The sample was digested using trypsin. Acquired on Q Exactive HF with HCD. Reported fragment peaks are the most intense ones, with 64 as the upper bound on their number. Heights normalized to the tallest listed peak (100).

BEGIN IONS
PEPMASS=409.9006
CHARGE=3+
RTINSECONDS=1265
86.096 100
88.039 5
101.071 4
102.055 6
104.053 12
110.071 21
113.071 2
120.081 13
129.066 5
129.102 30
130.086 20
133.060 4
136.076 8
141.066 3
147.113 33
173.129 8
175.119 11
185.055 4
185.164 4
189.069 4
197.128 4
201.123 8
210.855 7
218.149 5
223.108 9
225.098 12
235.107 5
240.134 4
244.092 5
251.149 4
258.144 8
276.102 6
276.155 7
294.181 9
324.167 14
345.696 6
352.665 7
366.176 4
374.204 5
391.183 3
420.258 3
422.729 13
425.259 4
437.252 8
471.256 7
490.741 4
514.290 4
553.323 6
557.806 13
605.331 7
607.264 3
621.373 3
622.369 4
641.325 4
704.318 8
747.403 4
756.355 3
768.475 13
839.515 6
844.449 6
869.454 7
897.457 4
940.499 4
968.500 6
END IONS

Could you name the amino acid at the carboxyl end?
Lysine, written K.

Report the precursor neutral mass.
In daltons, 1226.680, from (m/z − 1.00728) × 3.

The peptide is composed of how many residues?
The peptide has 12 residues.

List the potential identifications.
ISGMAPRPSLAK, probability 99%

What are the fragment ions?
86.096 imm L/I
147.113 y1
129.102 y1-H2O
130.086 y1-NH3
557.806 y11++
768.475 y7
104.053 imm M
258.144 b3
201.123 b2
173.129 a2
276.102 internal SGM
839.515 y8
218.149 y2
514.290 y10++
897.457 b9
189.069 internal GM
240.134 b3-H2O
622.369 internal PRPSLA
420.258 y8++

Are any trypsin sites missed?
No missed cleavages.

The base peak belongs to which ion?
m/z 86.096 corresponds to imm L/I, i.e. the immonium ion of leucine or isoleucine.